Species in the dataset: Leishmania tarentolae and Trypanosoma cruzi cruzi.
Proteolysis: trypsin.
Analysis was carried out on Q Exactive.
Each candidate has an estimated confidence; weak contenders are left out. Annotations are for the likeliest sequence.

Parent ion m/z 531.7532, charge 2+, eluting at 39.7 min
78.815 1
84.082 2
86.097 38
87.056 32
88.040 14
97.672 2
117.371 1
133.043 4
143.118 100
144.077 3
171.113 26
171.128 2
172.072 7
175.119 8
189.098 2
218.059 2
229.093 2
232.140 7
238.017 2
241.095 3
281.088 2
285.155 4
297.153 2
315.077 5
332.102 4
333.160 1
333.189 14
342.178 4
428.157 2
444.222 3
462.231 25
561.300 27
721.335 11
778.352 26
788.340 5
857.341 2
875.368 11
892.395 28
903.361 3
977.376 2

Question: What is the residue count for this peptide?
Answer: It contains 10 residues.

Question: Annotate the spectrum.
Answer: y1 +R at 175.119, y2 +G at 232.140, y3 +T at 333.189, y4 +E at 462.231, y5 +V at 561.300, y6 +C[+57.0215] at 721.335, y7 +G at 778.352, y8 +N at 892.395, b2 +GL at 171.113, b3 +N at 285.155, b4 +G at 342.178, y4-H2O at 444.222, y8-NH3 at 875.368, a2 at 143.118, int(NG-CO) at 144.077, int(NG) at 172.072, int(GC[+57.0215]) at 218.059, int(NGC[+57.0215]) at 332.102, imm L/I at 86.097, imm N at 87.056, imm C(cam) at 133.043

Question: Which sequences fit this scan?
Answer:
* GLNGC[+57.0215]VETGR | near certain

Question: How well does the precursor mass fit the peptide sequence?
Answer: By calculation the m/z is 531.7535, which means an error of -0.5 ppm.

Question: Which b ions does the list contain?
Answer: b2, b3 and b4.